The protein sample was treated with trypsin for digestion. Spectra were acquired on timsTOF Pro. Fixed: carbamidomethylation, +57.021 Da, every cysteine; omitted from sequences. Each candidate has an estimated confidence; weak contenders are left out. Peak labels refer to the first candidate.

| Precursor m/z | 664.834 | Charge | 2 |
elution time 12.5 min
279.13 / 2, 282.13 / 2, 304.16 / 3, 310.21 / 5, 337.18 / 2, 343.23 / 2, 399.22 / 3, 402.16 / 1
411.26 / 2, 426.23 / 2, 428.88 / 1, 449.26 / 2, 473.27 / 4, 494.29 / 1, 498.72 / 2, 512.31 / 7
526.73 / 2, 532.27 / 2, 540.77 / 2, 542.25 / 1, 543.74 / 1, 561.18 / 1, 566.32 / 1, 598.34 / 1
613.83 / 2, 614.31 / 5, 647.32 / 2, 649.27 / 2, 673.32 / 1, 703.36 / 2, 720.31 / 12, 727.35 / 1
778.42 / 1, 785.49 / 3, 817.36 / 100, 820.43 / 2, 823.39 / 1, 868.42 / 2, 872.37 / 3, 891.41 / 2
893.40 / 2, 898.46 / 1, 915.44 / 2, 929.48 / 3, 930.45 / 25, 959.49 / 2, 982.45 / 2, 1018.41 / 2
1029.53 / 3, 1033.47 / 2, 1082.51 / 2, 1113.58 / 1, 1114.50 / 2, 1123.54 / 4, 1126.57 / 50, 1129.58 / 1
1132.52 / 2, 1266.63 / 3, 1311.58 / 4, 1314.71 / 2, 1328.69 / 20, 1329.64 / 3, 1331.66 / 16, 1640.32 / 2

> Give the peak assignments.
y_2 304.16; y_6 720.31; y_7 817.36; y_8 930.45; y_9 1029.53; y_10 1126.57; y_11++ 614.31; b_4 399.22; b_5 512.31; b_5-H2O 494.29; int. PVL 310.21

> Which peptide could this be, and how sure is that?
TTPVLPASEEER, probability 0.99

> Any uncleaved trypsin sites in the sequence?
Zero missed sites.